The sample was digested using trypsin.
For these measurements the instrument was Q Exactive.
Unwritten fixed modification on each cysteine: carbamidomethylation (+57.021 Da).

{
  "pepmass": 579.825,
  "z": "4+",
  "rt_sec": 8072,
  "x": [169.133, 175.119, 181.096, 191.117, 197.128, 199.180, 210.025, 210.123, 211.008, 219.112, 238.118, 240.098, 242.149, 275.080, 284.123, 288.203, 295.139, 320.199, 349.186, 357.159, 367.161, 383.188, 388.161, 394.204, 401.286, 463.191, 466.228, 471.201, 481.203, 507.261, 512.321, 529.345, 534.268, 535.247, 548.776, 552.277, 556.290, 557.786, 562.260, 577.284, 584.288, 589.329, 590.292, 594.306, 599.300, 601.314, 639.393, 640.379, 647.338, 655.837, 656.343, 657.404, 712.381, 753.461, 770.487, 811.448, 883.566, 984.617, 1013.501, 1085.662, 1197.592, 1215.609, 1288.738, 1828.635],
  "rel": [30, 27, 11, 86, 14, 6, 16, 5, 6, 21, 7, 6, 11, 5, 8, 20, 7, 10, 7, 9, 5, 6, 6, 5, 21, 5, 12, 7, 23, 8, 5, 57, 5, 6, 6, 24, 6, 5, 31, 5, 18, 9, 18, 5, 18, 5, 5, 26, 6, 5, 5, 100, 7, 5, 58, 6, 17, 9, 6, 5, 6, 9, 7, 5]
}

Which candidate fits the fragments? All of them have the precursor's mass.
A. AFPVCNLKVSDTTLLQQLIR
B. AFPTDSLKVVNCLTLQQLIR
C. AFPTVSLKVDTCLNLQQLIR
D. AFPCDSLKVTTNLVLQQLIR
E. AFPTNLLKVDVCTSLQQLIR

A, peptide AFPVCNLKVSDTTLLQQLIR. Count the b and y ions that match: 10 for A, 8 for B, 7 for C, 7 for D and 7 for E.

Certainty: almost certain
Peak assignments: 175.12: y1 | 288.20: y2 | 401.29: y3 | 529.35: y4 | 657.40: y5 | 770.49: y6 | 883.57: y7 | 984.62: y8 | 1085.66: y9 | 219.11: b2 | 512.32: y4-NH3 | 640.38: y5-NH3 | 753.46: y6-NH3 | 191.12: a2 | 169.13: internal PV-CO | 197.13: internal PV | 242.15: internal LQ | 275.08: internal CN | 357.16: internal PVC | 388.16: internal CNL | 471.20: internal PVCN | 584.29: internal PVCNL | 712.38: internal PVCNLK